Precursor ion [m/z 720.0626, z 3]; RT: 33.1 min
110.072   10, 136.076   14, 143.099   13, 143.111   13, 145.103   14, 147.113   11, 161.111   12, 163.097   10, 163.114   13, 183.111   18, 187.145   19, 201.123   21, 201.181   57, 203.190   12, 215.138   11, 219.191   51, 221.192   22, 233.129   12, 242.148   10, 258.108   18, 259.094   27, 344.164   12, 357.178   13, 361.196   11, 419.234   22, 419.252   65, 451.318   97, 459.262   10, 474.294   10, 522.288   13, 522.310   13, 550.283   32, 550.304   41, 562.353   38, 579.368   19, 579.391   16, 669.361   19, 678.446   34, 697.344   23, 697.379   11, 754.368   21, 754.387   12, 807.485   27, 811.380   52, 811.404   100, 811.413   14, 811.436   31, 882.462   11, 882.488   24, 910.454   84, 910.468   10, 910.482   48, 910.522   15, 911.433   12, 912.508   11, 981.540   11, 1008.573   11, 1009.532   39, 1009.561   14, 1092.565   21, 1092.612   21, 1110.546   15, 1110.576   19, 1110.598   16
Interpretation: [iTRAQ8plex]-NMFGGVVTLQEVQK[iTRAQ8plex]
Certainty: 0.99
Mods: an iTRAQ 8-plex tag on the N-terminus and an iTRAQ 8-plex tag on K14
Chemical formula: C82[13C]14H160N24[15N]2O27S
Calculated mass: 2157.2077 Da
Error: -19.3 ppm
Matched intensity: 39%
Bond coverage: 11 of 13
From protein: Pectin acetylesterase (Ahy_A06g027221, A0A445CMZ4)
Residues: 245-258
Precursor neutral mass: 2157.166 Da
Identified fragments:
357.178  int(QEV)
419.252  b1
451.318  y1
522.310  a2
550.304  b2
562.353  y2-NH3
579.368  y2
669.361  a3
678.446  y3
754.387  b4
807.485  y4
811.404  b5
910.482  b6
1009.532  b7
1092.565  b8-H2O
1110.598  b8

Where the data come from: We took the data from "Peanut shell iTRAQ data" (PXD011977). The sample is from Arachis hypogaea. Proteolysis: trypsin. Tandem mass spectra were obtained on TripleTOF 5600.